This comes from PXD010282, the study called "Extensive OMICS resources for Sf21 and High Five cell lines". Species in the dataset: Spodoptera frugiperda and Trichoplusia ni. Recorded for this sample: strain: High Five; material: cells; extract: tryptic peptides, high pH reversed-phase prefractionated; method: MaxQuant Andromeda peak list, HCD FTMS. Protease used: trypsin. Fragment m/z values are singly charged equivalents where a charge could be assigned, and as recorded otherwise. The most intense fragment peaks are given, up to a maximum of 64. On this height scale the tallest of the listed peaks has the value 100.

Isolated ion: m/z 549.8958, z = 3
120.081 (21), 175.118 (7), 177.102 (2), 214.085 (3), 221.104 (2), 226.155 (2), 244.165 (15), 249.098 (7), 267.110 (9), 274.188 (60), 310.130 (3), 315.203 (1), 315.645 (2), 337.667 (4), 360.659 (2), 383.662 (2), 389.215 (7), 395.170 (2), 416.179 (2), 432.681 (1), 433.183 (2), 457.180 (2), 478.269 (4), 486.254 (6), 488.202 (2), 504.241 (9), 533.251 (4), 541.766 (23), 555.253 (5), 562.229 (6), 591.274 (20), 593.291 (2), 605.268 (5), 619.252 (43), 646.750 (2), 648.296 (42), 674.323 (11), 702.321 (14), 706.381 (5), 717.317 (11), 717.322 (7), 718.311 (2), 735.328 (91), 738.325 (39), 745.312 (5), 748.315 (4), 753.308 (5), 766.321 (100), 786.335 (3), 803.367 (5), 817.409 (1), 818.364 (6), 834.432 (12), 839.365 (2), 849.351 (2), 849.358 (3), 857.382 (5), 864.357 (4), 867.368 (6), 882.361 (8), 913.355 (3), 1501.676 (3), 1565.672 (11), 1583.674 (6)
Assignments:
imm F: 120.081
y1: 175.118
y2: 274.188
b5^2: 310.130
y6-H2O^2: 315.645
b6^2: 383.662
y3: 389.215
y8-H2O^2: 432.681
b3: 433.183
b7^2: 457.180
y4: 504.241
b5-CH4SO: 555.253
b4: 562.229
y5: 591.274
b5: 619.252
y6: 648.296
b6-CH4SO: 702.321
y7-H2O: 717.317
y7: 735.328
a6: 738.325
b6-H2O: 748.315
b6: 766.321
y8-CH4SO: 818.364
b7-CH4SO: 849.358
y8-H2O: 864.357
y8: 882.361
b7: 913.355
Peptide call: M[+15.9949]REEGFM[+15.9949]SGSDDVR (confidence 99%)
Formula: C64H102N20O27S2 | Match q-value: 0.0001 | Order taken from the database: M1-E3